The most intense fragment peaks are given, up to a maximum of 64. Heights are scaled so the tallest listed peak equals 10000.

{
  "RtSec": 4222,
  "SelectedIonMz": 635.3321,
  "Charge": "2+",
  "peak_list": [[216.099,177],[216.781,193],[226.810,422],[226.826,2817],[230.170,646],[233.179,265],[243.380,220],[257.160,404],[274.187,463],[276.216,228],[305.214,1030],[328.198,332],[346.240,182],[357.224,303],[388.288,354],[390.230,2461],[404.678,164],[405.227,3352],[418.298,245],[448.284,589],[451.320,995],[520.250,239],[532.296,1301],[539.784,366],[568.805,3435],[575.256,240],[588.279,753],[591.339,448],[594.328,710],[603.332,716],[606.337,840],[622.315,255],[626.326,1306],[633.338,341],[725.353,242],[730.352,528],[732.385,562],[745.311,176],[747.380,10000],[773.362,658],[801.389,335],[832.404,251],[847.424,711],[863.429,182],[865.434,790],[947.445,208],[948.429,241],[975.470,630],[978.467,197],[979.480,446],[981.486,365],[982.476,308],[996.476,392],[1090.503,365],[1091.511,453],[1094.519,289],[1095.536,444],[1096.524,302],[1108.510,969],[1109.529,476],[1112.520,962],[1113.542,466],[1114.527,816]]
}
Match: [TMTpro]-W[Dioxidation]NIDMVR
Assignment confidence: good, 90%
Alternatives: n/a
Mods: a TMTpro tag on the N-terminus and dioxidation on W1
Monoisotopic mass: 1268.6508 Da
Precursor error: -0.9 ppm
Bonds covered: 6 of 6
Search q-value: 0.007
Residues the ladder does not order: none
Explained peaks:
274.187: y2
405.227: y3
520.250: y4
633.338: y5
747.380: y6
865.434: b4
996.476: b5
1095.536: b6
257.160: y2-NH3
730.352: y6-NH3
847.424: b4-H2O
978.467: b5-H2O
626.326: precursor-H2O++
305.214: cleaved tag

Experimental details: Enzyme: trypsin. The experiment used Orbitrap Fusion Lumos as its mass spectrometer.